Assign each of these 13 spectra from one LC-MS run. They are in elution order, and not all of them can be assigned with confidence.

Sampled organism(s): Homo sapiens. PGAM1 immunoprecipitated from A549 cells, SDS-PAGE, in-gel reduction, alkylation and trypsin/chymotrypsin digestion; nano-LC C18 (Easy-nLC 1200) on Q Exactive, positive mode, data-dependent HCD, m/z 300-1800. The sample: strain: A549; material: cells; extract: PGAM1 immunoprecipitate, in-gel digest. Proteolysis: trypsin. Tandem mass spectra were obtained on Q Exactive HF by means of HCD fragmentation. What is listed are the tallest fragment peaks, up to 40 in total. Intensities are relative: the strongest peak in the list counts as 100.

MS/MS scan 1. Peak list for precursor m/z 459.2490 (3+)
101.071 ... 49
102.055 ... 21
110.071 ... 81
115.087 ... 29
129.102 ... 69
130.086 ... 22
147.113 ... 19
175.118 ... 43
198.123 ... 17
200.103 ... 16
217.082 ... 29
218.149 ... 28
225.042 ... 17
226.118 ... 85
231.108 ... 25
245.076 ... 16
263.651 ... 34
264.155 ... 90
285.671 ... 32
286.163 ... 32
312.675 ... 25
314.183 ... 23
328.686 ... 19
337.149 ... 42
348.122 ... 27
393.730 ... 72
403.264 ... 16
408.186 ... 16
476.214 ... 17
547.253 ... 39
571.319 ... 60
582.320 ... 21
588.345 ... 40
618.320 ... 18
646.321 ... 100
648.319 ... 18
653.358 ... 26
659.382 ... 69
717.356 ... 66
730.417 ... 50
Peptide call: KAM[Oxidation]EAVAAQGK[Carbamidomethyl]AK (moderate, 70%)
Marked peaks:
101.071	immonium Q
102.055	immonium E
129.102	y1-18
130.086	y1-17
147.113	y1
218.149	y2
286.163	y5-17^2+
314.183	internal-GK[Carbamidomethyl]A
348.122	internal-AM[Oxidation]E
403.264	y3
476.214	b4
547.253	b5
571.319	y5-17
582.320	b6-64
588.345	y5
646.321	b6
653.358	b7-64
659.382	y6
717.356	b7
730.417	y7

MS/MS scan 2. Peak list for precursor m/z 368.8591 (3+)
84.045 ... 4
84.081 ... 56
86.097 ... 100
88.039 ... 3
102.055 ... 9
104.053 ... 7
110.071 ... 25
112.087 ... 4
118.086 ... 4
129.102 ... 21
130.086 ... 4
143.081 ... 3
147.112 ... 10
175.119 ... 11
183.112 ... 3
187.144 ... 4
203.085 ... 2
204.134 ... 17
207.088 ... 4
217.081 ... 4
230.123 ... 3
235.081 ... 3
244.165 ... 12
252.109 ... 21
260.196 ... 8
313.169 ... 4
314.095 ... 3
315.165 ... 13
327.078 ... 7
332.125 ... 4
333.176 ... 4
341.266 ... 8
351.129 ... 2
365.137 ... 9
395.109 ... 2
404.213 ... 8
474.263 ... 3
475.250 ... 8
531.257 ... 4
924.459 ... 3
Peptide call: KAMEAVAAQ[Deamidated]GK (very high, 99%)
Calculated monoisotopic mass: 1103.5645 Da
Marked peaks:
84.045	immonium E-18
84.081	immonium K-17
102.055	immonium E
104.053	immonium M
129.102	y1-18
130.086	y1-17
147.112	y1
183.112	b2-17
204.134	y2
313.169	b3-18
315.165	y3-18
333.176	y3
404.213	y4
475.250	y5
531.257	b5

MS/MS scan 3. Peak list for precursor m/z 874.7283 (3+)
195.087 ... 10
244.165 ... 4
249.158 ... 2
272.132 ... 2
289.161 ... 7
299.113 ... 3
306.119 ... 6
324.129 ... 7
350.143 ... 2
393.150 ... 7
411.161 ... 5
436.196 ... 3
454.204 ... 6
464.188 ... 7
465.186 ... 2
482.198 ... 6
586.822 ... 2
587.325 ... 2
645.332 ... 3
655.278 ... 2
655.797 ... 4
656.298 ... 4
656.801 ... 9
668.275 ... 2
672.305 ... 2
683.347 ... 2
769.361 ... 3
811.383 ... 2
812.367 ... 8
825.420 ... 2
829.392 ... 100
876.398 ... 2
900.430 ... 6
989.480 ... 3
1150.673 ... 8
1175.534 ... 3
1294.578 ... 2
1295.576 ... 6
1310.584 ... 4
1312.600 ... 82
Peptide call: HGESAWNLENRFSGWYDADLSPA (high, 90%)
Calculated monoisotopic mass: 2621.1571 Da
Specificity: one end was not made by the enzyme
Marked peaks:
195.087	b2
306.119	b3-18
324.129	b3
393.150	b4-18
411.161	b4
454.204	a5
464.188	b5-18
482.198	b5
668.275	b6
1294.578	b11

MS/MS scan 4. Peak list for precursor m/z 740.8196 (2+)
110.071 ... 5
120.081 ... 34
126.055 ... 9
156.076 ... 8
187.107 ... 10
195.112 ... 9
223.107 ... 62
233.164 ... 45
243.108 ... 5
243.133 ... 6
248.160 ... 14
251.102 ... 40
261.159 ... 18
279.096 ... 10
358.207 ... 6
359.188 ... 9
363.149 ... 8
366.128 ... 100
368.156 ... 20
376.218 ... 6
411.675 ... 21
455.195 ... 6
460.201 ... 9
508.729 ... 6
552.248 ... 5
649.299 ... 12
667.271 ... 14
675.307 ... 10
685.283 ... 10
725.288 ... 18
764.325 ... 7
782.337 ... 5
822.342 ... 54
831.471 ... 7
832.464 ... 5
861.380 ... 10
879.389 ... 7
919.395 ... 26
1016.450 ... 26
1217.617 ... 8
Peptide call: SYDVPPPPMEPDH (very high, 99%)
Calculated monoisotopic mass: 1479.6340 Da
Specificity: one end was not made by the enzyme
Marked peaks:
110.071	immonium H
156.076	y1
195.112	internal-PP
223.107	a2
251.102	b2
279.096	internal-YD
363.149	y6^2+
366.128	b3
368.156	y3
411.675	y7^2+
455.195	internal-PPME
460.201	y8^2+
508.729	y9^2+
552.248	internal-PPPME
649.299	internal-PPPPME
667.271	internal-PPMEPD
725.288	y6
822.342	y7
919.395	y8
1016.450	y9

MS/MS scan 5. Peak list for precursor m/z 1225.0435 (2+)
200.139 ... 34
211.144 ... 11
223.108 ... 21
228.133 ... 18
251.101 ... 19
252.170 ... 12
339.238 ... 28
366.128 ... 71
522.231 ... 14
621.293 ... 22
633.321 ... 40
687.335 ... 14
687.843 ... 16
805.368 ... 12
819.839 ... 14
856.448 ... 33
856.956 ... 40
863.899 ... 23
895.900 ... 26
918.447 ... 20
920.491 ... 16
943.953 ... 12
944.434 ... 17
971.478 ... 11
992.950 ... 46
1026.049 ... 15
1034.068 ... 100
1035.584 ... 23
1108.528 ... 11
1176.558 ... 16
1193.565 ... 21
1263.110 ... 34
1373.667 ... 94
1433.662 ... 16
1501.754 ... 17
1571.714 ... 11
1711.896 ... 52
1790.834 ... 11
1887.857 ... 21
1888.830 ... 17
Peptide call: unknown

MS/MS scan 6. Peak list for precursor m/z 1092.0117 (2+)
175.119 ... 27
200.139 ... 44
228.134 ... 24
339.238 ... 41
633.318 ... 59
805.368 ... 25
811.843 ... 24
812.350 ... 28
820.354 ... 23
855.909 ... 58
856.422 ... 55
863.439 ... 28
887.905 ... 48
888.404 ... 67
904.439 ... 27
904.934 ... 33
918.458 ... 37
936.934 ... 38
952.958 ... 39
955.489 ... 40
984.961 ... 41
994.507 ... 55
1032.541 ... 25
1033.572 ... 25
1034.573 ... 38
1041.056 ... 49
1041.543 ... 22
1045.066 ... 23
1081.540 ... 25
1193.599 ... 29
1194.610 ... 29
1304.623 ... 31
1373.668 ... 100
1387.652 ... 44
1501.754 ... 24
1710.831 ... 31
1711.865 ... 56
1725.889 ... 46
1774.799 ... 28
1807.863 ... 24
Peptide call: DVPPPPM[Oxidation]EPDHPFYSNISK (low, 55%)
Marked peaks:
855.909	y15-64^2+
887.905	y15^2+
888.404	y15^2+ 13C
952.958	y17-64^2+
955.489	y8
984.961	y17^2+
1304.623	y11
1774.799	y15
1807.863	y16-64

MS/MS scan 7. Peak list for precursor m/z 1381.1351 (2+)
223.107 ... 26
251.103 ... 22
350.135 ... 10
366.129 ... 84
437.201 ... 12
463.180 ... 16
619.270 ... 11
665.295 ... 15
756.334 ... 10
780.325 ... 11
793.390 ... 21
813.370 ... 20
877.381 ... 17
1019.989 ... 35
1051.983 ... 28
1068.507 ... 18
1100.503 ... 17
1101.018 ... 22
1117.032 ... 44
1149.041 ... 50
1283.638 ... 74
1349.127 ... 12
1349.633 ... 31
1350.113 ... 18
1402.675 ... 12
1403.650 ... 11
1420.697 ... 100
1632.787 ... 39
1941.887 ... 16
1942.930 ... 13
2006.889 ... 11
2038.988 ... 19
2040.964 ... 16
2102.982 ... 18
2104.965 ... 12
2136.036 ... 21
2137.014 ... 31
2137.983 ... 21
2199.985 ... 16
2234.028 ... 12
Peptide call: SYDVPPPPM[Oxidation]EPDHPFYSNISK[Carbamidomethyl]DR (very low, 30%)
Marked peaks:
223.107	a2
251.103	b2
366.129	b3
665.295	internal-PPPPM[Oxidation]E
1019.989	y17-64^2+
1051.983	y17^2+
1100.503	b19^2+
1117.032	y19-64^2+
1149.041	y19^2+
1283.638	y10
1349.127	prec-64^2+
1349.633	prec-64^2+ 13C
1402.675	y11-18
1403.650	y11-17
1420.697	y11
1632.787	y13
2102.982	y17
2199.985	b19

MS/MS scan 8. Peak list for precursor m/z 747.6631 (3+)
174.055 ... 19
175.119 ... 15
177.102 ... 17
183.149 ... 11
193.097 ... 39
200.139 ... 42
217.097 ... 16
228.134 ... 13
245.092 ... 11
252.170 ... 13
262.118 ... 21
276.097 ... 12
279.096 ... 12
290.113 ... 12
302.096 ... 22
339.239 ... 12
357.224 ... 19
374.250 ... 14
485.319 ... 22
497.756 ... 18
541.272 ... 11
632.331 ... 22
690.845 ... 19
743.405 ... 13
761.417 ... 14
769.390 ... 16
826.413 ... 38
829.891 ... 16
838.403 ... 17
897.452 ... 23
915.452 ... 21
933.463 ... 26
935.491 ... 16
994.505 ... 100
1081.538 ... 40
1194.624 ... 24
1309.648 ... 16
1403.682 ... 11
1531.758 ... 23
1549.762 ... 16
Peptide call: FSC[Carbamidomethyl]WYDADLSPAGHEEAKR as its M+2 isotope (very high, 99%)
Calculated monoisotopic mass: 2237.9800 Da
Marked peaks:
175.119	y1
200.139	internal-AK
217.097	b2-18
279.096	internal-YD
302.096	internal-DAD
357.224	y3-17
374.250	y3
497.756	y9^2+
541.272	y10^2+
632.331	y5
690.845	y13^2+
769.390	y6
826.413	y7
829.891	y15^2+
897.452	y8
994.505	y9
1081.538	y10
1194.624	y11
1309.648	y12

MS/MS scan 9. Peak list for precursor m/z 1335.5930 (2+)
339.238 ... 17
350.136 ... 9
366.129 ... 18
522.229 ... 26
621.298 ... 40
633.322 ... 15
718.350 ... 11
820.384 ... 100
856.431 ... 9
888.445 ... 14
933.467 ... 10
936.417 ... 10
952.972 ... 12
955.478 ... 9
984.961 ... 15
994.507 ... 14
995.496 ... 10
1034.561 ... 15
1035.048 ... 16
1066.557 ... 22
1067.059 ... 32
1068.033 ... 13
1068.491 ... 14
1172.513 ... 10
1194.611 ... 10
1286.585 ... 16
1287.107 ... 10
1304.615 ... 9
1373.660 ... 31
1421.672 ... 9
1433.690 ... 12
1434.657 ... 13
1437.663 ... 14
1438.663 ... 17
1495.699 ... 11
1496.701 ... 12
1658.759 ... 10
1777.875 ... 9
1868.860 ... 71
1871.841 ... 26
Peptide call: RSYDVPPPPM[Oxidation]EPDHPFYSNIS[Phospho]K as its M+1 isotope (very low, 20%) or RSYDVPPPPM[Oxidation]EPDHPFY[Phospho]SNISK as its M+1 isotope (very low, 15%) or RSYDVPPPPM[Oxidation]EPDHPFYS[Phospho]NISK as its M+1 isotope (very low, 10%)
Marked peaks (first sequence):
522.229	b4
621.298	b5
718.350	b6
1172.513	y9

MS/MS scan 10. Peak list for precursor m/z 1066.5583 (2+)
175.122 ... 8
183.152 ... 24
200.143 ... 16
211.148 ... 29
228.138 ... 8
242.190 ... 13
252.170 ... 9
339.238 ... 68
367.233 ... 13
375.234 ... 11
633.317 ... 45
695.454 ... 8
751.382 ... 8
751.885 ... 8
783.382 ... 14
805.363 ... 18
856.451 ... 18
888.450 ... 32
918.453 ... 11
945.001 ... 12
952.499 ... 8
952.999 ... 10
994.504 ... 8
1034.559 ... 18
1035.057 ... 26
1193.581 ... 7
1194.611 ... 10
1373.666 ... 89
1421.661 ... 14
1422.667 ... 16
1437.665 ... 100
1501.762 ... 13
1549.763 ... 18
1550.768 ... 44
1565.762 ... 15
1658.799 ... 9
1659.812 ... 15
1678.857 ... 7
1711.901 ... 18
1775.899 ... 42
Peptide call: NLKPIKPM[Oxidation]QFLGDEETVR as its M+1 isotope (low, 55%) or N[Deamidated]LKPIKPM[Oxidation]QFLGDEETVR (very low, 30%)
Marked peaks (first sequence):
175.122	y1
200.143	a2
228.138	b2
339.238	internal-LKP
375.234	y3
633.317	y5
751.382	y13-64^2+
751.885	y13-64^2+ 13C
783.382	y13^2+
805.363	y7
856.451	y15-64^2+
888.450	y15^2+
918.453	y8
952.499	y16^2+
952.999	y16^2+ 13C
1193.581	y10
1373.666	y12-64
1437.665	y12
1501.762	y13-64
1565.762	y13
1678.857	y14
1711.901	y15-64
1775.899	y15

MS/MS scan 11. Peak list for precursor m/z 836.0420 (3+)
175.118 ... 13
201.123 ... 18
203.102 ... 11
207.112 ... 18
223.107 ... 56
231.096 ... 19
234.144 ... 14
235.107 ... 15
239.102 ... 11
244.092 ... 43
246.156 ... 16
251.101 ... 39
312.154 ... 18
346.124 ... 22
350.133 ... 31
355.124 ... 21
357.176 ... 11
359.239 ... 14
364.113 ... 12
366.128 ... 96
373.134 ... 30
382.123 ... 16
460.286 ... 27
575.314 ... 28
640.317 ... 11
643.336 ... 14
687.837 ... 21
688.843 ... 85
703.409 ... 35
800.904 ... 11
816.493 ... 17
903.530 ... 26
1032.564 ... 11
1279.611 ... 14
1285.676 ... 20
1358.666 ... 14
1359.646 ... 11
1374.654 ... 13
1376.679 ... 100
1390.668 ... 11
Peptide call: YADLT[Phospho]EDQLPSC[Carbamidomethyl]ESLKDTIAR as its M+1 isotope (high, 95%)
Calculated monoisotopic mass: 2504.1142 Da
Marked peaks:
175.118	y1
201.123	internal-SL
207.112	a2
235.107	b2
244.092	internal-DQ
246.156	y2
350.133	b3
355.124	internal-EDQ-18
357.176	internal-DQL
359.239	y3
373.134	internal-EDQ
460.286	y4
575.314	y5
640.317	y11^2+
688.843	y12^2+
703.409	y6
800.904	y14-17^2+
816.493	y7
903.530	y8
1032.564	y9
1358.666	y12-18
1359.646	y12-17
1376.679	y12

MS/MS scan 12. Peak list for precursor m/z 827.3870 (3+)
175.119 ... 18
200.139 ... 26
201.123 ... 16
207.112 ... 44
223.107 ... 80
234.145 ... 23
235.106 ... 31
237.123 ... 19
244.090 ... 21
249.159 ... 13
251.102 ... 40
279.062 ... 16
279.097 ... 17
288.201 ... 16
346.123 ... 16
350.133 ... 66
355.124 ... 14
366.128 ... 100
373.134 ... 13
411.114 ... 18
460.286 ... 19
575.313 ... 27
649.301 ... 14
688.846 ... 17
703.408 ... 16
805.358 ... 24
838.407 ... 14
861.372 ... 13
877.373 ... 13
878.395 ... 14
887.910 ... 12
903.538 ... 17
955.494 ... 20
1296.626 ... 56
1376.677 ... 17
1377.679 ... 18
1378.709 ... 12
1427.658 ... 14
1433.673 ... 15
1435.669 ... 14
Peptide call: YAGLKPGELPT[Phospho]C[Carbamidomethyl]ES[Phospho]LKDTIAR as its M+1 isotope (moderate, 75%)
Marked peaks:
175.119	y1
207.112	a2
235.106	b2
460.286	y4
575.313	y5
703.408	y6

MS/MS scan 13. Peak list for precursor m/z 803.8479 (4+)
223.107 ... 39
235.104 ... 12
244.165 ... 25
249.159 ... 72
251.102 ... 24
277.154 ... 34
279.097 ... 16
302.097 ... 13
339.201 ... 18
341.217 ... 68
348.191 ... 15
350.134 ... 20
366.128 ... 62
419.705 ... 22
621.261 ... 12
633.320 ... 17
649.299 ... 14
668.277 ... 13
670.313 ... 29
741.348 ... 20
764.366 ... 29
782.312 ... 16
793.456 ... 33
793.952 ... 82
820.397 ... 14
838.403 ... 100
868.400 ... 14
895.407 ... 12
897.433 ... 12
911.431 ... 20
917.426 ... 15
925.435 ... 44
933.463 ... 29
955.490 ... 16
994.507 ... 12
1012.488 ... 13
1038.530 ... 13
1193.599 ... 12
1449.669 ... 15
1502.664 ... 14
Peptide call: ESTWNLENRFSC[Carbamidomethyl]WYDADLSPAGHEEAK (low, 60%)
Marked peaks:
302.097	internal-DAD
350.134	internal-YDA
419.705	y8^2+
621.261	internal-PAGHEE
670.313	y6
741.348	y7
820.397	y8-18
838.403	y8
925.435	y9
1502.664	y14